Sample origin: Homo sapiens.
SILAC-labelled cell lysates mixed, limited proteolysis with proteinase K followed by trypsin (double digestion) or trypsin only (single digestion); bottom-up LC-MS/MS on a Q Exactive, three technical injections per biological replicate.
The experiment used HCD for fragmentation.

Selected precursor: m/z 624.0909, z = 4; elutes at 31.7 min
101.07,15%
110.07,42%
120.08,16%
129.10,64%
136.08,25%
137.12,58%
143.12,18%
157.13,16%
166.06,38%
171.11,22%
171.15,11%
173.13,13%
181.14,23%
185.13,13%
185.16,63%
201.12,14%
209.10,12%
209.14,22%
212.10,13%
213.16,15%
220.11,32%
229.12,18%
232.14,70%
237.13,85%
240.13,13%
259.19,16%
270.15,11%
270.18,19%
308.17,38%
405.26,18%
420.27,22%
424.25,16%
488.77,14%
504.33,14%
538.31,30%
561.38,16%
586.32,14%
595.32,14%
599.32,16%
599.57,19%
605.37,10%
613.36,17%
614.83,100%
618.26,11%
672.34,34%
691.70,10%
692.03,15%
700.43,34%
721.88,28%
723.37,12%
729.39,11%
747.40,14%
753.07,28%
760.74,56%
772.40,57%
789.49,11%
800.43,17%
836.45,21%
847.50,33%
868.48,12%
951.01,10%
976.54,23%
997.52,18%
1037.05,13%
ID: VHAITATQKTVDGPSGKLWRDGR (confidence 99%)
Formula: C108H177N35O33 | Calculated mass: 2492.3248 Da | Intensity explained: 40% | Bond coverage: 12 of 22 | Neutral mass: 2492.334 Da
Annotation:
101.07: Q immonium
110.07: H immonium
209.14: a2
232.14: y2
237.13: b2
308.17: b3
586.32: y10^2
599.32: y22^4
599.57: y22^4+i
614.83: y11^2
672.34: y12^2
691.70: y19^3
721.88: y13^2
729.39: y20^3
753.07: y21^3
772.40: y14^2
836.45: y15^2
951.01: y17^2
1037.05: y19^2